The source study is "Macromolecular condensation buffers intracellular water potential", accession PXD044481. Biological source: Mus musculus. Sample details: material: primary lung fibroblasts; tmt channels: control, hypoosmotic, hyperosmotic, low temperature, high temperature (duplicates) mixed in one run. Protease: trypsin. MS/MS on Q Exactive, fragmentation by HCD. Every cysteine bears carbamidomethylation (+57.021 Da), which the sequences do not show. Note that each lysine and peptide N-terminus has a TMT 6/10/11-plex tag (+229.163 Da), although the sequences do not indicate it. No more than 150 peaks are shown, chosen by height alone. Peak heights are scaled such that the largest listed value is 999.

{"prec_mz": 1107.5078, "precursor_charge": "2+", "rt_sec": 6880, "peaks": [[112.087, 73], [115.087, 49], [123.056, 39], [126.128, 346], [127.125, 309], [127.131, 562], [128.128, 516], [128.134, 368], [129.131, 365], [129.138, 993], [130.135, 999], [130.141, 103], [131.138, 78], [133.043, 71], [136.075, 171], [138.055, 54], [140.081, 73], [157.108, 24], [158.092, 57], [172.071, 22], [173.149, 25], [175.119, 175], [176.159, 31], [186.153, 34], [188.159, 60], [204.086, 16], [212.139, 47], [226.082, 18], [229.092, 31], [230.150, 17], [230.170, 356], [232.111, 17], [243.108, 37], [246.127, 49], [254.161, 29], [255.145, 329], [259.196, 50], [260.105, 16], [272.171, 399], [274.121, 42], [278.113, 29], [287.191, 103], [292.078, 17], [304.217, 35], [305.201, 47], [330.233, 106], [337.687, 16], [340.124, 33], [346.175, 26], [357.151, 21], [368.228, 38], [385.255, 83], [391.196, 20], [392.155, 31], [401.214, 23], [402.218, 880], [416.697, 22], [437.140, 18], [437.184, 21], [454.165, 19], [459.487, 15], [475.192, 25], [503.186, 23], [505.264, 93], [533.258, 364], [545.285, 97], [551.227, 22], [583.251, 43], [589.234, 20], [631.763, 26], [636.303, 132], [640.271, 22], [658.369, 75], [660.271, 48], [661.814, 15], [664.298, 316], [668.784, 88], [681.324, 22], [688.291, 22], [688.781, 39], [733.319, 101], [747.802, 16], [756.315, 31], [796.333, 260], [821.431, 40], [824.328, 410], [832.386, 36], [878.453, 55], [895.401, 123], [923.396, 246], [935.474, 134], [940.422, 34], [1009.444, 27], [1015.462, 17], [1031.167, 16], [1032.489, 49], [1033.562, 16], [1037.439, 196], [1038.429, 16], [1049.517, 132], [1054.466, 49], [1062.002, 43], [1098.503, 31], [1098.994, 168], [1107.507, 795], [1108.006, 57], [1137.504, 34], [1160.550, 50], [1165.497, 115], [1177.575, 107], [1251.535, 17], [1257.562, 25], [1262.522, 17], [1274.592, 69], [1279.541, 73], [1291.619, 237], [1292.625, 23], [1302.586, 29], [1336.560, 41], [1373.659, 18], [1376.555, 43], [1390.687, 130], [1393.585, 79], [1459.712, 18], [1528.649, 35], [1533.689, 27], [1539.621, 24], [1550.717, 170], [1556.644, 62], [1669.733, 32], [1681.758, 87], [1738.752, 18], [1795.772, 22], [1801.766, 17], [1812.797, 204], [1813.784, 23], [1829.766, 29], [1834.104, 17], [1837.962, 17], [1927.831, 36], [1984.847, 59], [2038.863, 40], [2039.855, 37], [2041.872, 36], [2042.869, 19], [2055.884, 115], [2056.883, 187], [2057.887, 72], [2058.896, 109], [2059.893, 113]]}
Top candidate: GDMMCVNQNGGYLCIPR
Probability: 0.99
Monoisotopic mass: 2213.0053 Da | Intensity explained: 84% | Bond coverage: 16 of 16 | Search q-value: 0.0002 | Organism: Mus musculus | Order not shown by the fragments: none
Annotation: 175.119 y1, 272.171 y2, 385.255 y3, 545.285 y4, 658.369 y5, 821.431 y6, 878.453 y7, 935.474 y8, 1049.517 y9, 1177.575 y10, 1291.619 y11, 1390.687 y12, 1550.717 y13, 1681.758 y14, 1812.797 y15, 1927.831 y16, 287.191 b1, 402.218 b2, 533.258 b3, 664.298 b4, 824.328 b5, 923.396 b6, 1037.439 b7, 1165.497 b8, 1279.541 b9, 1336.560 b10, 1393.585 b11, 1556.644 b12, 1669.733 b13, 1829.766 b14, 157.108 y1-H2O, 158.092 y1-NH3, 254.161 y2-H2O, 255.145 y2-NH3, 368.228 y3-NH3, 1032.489 y9-NH3, 1160.550 y10-NH3, 1274.592 y11-NH3, 1373.659 y12-NH3, 1533.689 y13-NH3, 1795.772 y15-NH3, 1262.522 b9-NH3, 1376.555 b11-NH3, 1539.621 b12-NH3, 259.196 a1, 505.264 a3, 636.303 a4, 796.333 a5, 895.401 a6, 1009.444 a7, 1137.504 a8, 1528.649 a12, 1801.766 a14, 1098.503 precursor-H2O++, 1098.994 precursor-NH3++, 1107.507 precursor++, 172.071 internal NG, 229.092 internal NGG, 232.111 internal CV-CO, 243.108 internal NQ, 246.127 internal LC-CO, 260.105 internal CV, 274.121 internal LC, 278.113 internal GGY, 292.078 internal MC, 357.151 internal NQN, 391.196 internal GGYL, 392.155 internal NGGY, 437.184 internal YLC, 112.087 immonium R-NH3, 133.043 immonium C(cam), 136.075 immonium Y, 230.170 intact tag, 126.128 reporter ion, 127.125 reporter ion, 127.131 reporter ion, 128.128 reporter ion, 128.134 reporter ion, 129.131 reporter ion, 129.138 reporter ion, 130.135 reporter ion, 130.141 reporter ion, 131.138 reporter ion, 1108.006 precursor++ isotope, 1292.625 y11 isotope